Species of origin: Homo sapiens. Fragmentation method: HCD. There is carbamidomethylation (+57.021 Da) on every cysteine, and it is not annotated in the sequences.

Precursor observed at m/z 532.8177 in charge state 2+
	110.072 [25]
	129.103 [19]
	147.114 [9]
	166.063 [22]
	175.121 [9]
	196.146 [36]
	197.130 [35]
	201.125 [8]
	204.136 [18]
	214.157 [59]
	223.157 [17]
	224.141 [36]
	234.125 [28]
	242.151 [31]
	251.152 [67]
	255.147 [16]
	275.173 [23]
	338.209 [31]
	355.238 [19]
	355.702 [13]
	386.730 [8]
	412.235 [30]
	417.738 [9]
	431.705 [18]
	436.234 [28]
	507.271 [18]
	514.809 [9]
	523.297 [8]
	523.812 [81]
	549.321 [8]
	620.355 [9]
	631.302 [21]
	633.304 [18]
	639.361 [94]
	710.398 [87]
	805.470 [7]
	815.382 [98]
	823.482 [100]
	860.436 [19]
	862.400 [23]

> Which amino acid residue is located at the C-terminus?
K, that is, lysine.

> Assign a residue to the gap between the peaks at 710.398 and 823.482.
Gap 113.084: leucine or isoleucine (L/I), residue mass 113.084.

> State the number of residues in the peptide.
11 residues long.

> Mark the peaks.
110.072 [immonium H], 129.103 [y1-18], 147.114 [y1], 204.136 [y2], 214.157 [a2], 223.157 [int LH-28], 224.141 [b2-18], 242.151 [b2], 251.152 [int LH], 275.173 [y3], 338.209 [b3-17], 355.238 [b3], 355.702 [y8^2], 386.730 [b8-18^2], 412.235 [y4], 523.297 [b6-17], 523.812 [p-18^2], 639.361 [y7], 710.398 [y8], 823.482 [y9]

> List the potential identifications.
{"QLLAGGLHAGK": "very high"}

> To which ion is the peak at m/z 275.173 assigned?
The identity of the m/z 275.173 peak is y3: the last 3 residues (AGK), charge 1+.

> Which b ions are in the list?
b2 and b3.

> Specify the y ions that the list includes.
y1, y2, y3, y4, y7, y8 and y9.

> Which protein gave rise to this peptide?
Interleukin-36 receptor antagonist protein (IL36RN, Q9UBH0), residues 25 to 35.